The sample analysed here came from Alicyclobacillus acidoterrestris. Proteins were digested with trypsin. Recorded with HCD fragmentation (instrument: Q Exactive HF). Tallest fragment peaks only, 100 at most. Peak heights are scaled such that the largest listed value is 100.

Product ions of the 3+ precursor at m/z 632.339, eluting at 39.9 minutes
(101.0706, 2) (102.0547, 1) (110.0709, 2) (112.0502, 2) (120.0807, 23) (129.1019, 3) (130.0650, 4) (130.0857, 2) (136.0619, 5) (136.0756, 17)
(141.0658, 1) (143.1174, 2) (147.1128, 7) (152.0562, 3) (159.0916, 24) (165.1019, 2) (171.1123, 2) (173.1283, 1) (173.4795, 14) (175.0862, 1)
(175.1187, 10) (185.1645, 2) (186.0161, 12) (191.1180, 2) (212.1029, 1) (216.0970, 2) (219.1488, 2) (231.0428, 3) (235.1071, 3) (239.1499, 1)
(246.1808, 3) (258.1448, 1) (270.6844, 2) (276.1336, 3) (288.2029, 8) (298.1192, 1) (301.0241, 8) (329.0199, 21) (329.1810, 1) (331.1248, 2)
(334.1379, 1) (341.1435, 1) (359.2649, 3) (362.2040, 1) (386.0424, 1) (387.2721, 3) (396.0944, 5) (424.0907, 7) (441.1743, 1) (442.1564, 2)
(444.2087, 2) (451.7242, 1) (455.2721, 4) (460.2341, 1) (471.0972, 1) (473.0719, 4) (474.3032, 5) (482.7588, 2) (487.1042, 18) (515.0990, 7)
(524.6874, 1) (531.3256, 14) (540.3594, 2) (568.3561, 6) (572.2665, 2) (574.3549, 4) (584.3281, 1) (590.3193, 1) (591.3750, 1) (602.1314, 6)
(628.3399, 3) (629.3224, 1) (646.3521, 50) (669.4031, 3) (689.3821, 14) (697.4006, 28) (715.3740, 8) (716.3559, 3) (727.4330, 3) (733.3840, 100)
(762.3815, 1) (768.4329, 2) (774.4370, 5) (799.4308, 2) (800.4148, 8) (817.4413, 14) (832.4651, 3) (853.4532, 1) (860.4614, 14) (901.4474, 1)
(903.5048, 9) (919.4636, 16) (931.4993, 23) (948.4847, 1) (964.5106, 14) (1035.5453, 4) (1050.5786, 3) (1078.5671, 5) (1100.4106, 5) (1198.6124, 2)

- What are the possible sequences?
  VRQAIEYAFQDSQIVK [99%]

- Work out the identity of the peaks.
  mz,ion
147.1128,y1
246.1808,y2
359.2649,y3
574.3549,y5
689.3821,y6
817.4413,y7
964.5106,y8
482.7588,y8++
1035.5453,y9
1198.6124,y10
455.2721,b4
568.3561,b5
697.4006,b6
860.4614,b7
931.4993,b8
1078.5671,b9
129.1019,y1-H2O
130.0857,y1-NH3
799.4308,y7-H2O
800.4148,y7-NH3
239.1499,b2-NH3
120.0807,b2-NH3++
540.3594,a5
669.4031,a6
832.4651,a7
903.5048,a8
1050.5786,a9
329.1810,int(SQI)
331.1248,int(QDS)
444.2087,int(DSQI)
101.0706,imm(Q)
102.0547,imm(E)
136.0756,imm(Y)

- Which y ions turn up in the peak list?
  y1, y2, y3, y5, y6, y7, y8, y9 and y10.

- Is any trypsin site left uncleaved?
  missed=1; after R2.

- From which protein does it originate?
  ABC transporter substrate-binding protein (K1I37_19375, A0A9E7CQY1), residues 341 to 356.

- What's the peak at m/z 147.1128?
  At m/z 147.1128 the ion is y1, which denotes the last residue (K), charge 1+.